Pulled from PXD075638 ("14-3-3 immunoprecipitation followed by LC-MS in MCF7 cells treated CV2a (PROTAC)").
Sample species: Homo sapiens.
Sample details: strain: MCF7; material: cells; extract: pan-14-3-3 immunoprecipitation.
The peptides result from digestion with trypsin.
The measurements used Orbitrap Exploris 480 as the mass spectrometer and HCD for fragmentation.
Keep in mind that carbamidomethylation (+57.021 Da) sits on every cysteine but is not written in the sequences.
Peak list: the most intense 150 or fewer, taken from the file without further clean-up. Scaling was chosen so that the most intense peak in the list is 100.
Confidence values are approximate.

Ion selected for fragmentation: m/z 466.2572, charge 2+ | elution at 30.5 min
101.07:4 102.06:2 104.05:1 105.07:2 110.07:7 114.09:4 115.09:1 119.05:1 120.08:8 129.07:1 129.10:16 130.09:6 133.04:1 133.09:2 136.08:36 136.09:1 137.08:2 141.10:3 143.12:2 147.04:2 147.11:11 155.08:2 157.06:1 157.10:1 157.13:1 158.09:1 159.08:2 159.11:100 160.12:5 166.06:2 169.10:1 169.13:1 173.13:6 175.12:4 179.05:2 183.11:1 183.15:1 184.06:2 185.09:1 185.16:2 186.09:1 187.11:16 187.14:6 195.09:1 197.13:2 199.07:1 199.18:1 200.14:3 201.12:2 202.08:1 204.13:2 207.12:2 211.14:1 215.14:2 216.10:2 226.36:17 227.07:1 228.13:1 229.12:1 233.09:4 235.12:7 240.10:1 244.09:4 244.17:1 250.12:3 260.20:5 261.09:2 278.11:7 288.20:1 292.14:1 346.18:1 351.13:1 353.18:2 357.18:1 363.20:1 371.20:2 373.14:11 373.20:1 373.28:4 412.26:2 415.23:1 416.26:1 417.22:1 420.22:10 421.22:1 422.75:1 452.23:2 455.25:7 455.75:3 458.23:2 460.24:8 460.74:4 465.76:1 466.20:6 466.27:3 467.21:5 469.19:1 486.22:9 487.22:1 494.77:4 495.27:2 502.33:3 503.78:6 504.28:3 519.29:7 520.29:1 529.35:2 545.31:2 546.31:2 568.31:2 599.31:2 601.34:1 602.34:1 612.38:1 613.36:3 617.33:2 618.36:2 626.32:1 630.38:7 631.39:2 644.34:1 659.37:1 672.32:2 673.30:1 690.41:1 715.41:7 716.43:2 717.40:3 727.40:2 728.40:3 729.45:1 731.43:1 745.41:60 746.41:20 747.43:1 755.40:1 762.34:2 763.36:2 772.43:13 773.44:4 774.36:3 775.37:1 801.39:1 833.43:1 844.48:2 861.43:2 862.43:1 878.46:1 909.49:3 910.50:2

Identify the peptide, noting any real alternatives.
SVDQELLK - secure

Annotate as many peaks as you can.
imm(Q) (101.07) | imm(E) (102.06) | y_1-18 (129.10) | y_1-17 (130.09) | y_1 (147.11) | a_2 (159.11) | a_2 13C (160.12) | b_2-18 (169.10) | b_2 (187.11) | internal-DQ-28 (216.10) | internal-DQ (244.09) | y_2 (260.20) | internal-QEL-18 (353.18) | internal-QEL (371.20) | internal-DQE (373.14) | y_3 (373.28) | y_7^2 (422.75) | internal-DQEL (486.22) | internal-DQEL 13C (487.22) | y_4 (502.33) | y_5-18 (612.38) | y_5-17 (613.36) | y_5 (630.38) | y_5 13C (631.39) | b_6 (672.32) | y_6-18 (727.40) | y_6 (745.41) | y_6 13C (746.41) | y_7 (844.48)

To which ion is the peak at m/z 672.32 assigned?
Peak m/z 672.32 -> b_6: the first 6 residues (SVDQEL), charge 1+.

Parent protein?
La-related protein 1 (LARP1, Q6PKG0), residues 397 to 404.

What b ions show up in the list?
b2 and b6.

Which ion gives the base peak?
Identity of m/z 159.11: a_2 - the first 2 residues (SV), charge 1+, minus CO.